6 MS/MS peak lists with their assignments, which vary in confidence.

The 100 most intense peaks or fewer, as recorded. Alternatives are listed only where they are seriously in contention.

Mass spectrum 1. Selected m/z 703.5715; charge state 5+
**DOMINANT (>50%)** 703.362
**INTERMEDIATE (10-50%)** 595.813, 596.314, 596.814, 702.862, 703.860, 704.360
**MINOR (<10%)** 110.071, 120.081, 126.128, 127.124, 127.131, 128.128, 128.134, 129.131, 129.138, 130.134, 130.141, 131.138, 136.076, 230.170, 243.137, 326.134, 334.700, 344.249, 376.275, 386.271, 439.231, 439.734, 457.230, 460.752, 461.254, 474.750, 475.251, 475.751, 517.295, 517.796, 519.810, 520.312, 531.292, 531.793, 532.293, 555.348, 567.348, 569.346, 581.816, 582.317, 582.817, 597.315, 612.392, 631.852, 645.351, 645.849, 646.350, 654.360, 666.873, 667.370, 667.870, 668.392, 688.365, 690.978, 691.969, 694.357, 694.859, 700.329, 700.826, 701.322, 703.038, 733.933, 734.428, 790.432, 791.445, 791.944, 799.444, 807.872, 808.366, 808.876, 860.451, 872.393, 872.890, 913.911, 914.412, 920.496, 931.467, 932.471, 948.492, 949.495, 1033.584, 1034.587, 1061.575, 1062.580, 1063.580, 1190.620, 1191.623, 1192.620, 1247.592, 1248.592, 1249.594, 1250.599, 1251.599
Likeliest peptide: no confident match

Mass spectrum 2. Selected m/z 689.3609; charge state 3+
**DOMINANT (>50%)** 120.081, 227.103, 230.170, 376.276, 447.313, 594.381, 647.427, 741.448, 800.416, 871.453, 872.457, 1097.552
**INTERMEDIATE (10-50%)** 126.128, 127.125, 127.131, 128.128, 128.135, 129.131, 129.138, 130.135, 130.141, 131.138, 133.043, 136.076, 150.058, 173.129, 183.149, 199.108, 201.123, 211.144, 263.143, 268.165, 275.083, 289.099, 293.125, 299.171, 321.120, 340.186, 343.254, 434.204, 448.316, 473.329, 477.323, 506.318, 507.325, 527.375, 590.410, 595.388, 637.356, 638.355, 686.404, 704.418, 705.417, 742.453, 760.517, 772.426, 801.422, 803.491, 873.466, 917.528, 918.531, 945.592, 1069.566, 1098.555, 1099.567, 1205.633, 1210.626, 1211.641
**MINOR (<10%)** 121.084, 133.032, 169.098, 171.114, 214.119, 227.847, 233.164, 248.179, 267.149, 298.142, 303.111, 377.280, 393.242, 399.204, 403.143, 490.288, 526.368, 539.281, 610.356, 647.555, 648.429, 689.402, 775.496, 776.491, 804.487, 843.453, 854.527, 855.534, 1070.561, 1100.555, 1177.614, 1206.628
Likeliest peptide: [TMT6plex]-IYPTVNC[Carbamidomethyl]QPLGMISLM (0.99)
Elemental formula: C89[13C]4H153N20[15N]O25S3
Intensity explained: 28%
Annotation: 126.128 (reporter) | 127.125 (reporter) | 127.131 (reporter) | 128.128 (reporter) | 128.135 (reporter) | 129.131 (reporter) | 129.138 (reporter) | 130.135 (reporter) | 130.141 (reporter) | 131.138 (reporter) | 133.043 (imm C(cam)) | 136.076 (imm Y) | 150.058 (y1) | 230.170 (whole tag) | 263.143 (y2) | 343.254 (b1) | 506.318 (b2) | 507.325 (b2 isotope) | 686.404 (b4-H2O) | 704.418 (b4) | 705.417 (b4 isotope) | 775.496 (a5) | 803.491 (b5) | 804.487 (b5 isotope) | 843.453 (y8-H2O) | 917.528 (b6) | 918.531 (b6 isotope)

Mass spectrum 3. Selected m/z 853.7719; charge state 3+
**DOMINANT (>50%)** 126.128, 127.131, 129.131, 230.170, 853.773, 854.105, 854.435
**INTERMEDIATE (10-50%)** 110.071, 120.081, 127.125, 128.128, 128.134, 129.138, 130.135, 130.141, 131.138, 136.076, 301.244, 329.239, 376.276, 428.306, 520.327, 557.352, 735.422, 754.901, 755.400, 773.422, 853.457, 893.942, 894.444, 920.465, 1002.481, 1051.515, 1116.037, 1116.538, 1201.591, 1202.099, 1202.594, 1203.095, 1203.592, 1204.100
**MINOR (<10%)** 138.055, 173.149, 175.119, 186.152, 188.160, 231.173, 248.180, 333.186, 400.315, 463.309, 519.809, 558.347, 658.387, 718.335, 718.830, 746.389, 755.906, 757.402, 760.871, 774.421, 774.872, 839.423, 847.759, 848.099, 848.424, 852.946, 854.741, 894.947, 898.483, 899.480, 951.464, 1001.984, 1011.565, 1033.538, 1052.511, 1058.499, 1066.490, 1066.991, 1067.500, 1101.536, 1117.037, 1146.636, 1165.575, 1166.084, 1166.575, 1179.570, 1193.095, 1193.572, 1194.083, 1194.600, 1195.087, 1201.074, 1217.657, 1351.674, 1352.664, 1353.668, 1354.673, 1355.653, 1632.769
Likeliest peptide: no peptide assigned

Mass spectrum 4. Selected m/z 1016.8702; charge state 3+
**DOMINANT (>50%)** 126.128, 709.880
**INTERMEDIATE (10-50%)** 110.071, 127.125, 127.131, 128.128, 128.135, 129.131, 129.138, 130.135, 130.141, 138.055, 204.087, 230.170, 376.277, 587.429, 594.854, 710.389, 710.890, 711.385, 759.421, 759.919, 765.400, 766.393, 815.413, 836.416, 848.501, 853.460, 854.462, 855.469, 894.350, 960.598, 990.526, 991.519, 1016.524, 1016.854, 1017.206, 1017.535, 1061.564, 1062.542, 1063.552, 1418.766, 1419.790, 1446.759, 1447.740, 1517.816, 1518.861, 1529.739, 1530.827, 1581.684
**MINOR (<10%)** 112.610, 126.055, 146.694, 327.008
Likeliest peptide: [TMT6plex]-K[TMT6plex]MEIIDDDVPSFHAHGYQEK[TMT6plex] selected as M+2 (0.90)
Elemental formula: C128[13C]12H215N30[15N]3O40S
Intensity explained: 58%
Annotation: 110.071 (imm H) | 126.128 (reporter) | 127.125 (reporter) | 127.131 (reporter) | 128.128 (reporter) | 128.135 (reporter) | 129.131 (reporter) | 129.138 (reporter) | 130.135 (reporter) | 130.141 (reporter) | 230.170 (whole tag) | 376.277 (y1) | 587.429 (b1) | 594.854 (b6 2+) | 709.880 (b8 2+) | 759.421 (b9 2+) | 759.919 (b9 2+ isotope) | 765.400 (y11 2+) | 853.460 (y5) | 854.462 (y5 isotope) | 855.469 (y5 2nd isotope) | 960.598 (b4) | 990.526 (y6) | 1061.564 (y7) | 1418.766 (b8) | 1517.816 (b9)

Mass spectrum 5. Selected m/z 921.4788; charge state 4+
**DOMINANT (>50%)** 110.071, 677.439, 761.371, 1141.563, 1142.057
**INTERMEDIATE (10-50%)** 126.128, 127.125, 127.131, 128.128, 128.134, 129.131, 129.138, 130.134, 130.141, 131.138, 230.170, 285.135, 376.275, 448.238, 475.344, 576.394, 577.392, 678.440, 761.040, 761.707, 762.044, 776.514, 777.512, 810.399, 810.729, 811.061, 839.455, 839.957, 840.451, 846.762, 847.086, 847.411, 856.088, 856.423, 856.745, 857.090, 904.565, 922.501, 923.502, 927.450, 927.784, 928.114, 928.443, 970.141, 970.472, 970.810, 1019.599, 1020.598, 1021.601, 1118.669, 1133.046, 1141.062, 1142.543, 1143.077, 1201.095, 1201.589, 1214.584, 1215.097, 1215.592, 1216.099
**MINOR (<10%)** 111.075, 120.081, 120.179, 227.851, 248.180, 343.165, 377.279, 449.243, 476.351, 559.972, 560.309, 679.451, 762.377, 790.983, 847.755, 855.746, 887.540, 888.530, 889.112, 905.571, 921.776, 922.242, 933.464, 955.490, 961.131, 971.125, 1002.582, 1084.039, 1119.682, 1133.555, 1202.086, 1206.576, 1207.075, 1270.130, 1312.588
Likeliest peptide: [TMT6plex]-W[Dioxidation]ERPFEVK[TMT6plex]DTEEEDFHVDQVTTVK[TMT6plex] (0.90)
Elemental formula: C156[13C]12H255N36[15N]3O53
Intensity explained: 54%
Annotation: 110.071 (imm H) | 111.075 (imm H isotope) | 120.081 (imm F) | 126.128 (reporter) | 127.125 (reporter) | 127.131 (reporter) | 128.128 (reporter) | 128.134 (reporter) | 129.131 (reporter) | 129.138 (reporter) | 130.134 (reporter) | 130.141 (reporter) | 131.138 (reporter) | 230.170 (whole tag) | 285.135 (internal-FH) | 376.275 (y1) | 377.279 (y1 isotope) | 448.238 (b1) | 449.243 (b1 isotope) | 475.344 (y2) | 476.351 (y2 isotope) | 559.972 (b9 3+) | 560.309 (b9 3+ isotope) | 576.394 (y3) | 577.392 (y3 isotope) | 677.439 (y4) | 678.440 (y4 isotope) | 761.040 (b14 3+) | 776.514 (y5) | 777.512 (y5 isotope) | 839.455 (b9 2+) | 839.957 (b9 2+ isotope) | 840.451 (b9 2+ 2nd isotope) | 855.746 (b16 3+) | 887.540 (y6-NH3) | 904.565 (y6) | 905.571 (y6 isotope) | 1002.582 (y7-NH3) | 1019.599 (y7) | 1020.598 (y7 isotope) | 1021.601 (y7 2nd isotope) | 1118.669 (y8) | 1119.682 (y8 isotope) | 1141.062 (b14 2+) | 1141.563 (b14 2+ isotope) | 1142.057 (b14 2+ 2nd isotope) | 1214.584 (b15 2+)

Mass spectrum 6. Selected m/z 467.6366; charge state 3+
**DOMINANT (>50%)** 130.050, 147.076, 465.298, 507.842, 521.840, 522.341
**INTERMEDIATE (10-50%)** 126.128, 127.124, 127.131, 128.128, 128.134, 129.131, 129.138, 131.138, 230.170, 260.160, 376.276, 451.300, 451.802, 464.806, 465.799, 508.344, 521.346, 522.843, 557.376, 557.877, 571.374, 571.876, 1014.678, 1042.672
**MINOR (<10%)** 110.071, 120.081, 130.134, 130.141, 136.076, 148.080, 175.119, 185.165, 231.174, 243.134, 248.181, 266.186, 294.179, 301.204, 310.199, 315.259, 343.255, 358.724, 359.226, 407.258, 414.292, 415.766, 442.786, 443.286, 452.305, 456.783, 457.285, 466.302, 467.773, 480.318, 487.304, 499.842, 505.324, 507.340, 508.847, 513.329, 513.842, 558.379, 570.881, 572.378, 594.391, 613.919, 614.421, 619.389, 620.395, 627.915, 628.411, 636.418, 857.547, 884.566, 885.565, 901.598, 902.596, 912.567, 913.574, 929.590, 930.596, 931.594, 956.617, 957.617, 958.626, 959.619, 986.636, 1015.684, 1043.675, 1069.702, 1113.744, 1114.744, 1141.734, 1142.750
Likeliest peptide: [TMT6plex]-LHRPPVIVLQ (0.99)
Elemental formula: C63[13C]4H114N17[15N]O14
Intensity explained: 58%
Annotation: 110.071 (imm H) | 126.128 (reporter) | 127.124 (reporter) | 127.131 (reporter) | 128.128 (reporter) | 128.134 (reporter) | 129.131 (reporter) | 129.138 (reporter) | 130.134 (reporter) | 130.141 (reporter) | 131.138 (reporter) | 147.076 (y1) | 148.080 (y1 isotope) | 230.170 (whole tag) | 231.174 (whole tag isotope) | 243.134 (y2-NH3) | 260.160 (y2) | 294.179 (internal-PPV) | 310.199 (b3-NH3 2+) | 315.259 (a1) | 343.255 (b1) | 358.724 (b4-NH3 2+) | 359.226 (b4-NH3 2+ isotope) | 415.766 (b5 2+) | 456.783 (b6-NH3 2+) | 457.285 (b6-NH3 2+ isotope) | 465.298 (b6 2+) | 465.799 (b6 2+ isotope) | 466.302 (b6 2+ 2nd isotope) | 480.318 (b2) | 513.329 (b7-NH3 2+) | 521.840 (b7 2+) | 522.341 (b7 2+ isotope) | 522.843 (b7 2+ 2nd isotope) | 571.374 (y5) | 572.378 (y5 isotope) | 619.389 (b3-NH3) | 620.395 (b3-NH3 isotope) | 627.915 (b9 2+) | 628.411 (b9 2+ isotope) | 636.418 (b3) | 901.598 (a6) | 902.596 (a6 isotope) | 912.567 (b6-NH3) | 913.574 (b6-NH3 isotope) | 929.590 (b6) | 930.596 (b6 isotope) | 931.594 (b6 2nd isotope) | 1014.678 (a7) | 1015.684 (a7 isotope) | 1042.672 (b7) | 1043.675 (b7 isotope) | 1113.744 (a8) | 1114.744 (a8 isotope) | 1141.734 (b8)

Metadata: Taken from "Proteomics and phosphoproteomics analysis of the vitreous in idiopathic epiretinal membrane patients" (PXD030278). Sample origin: Homo sapiens. Sample details: material: vitreous humor. The enzyme used for digestion was trypsin. Instrument: Orbitrap Exploris 480 (fragmentation by HCD).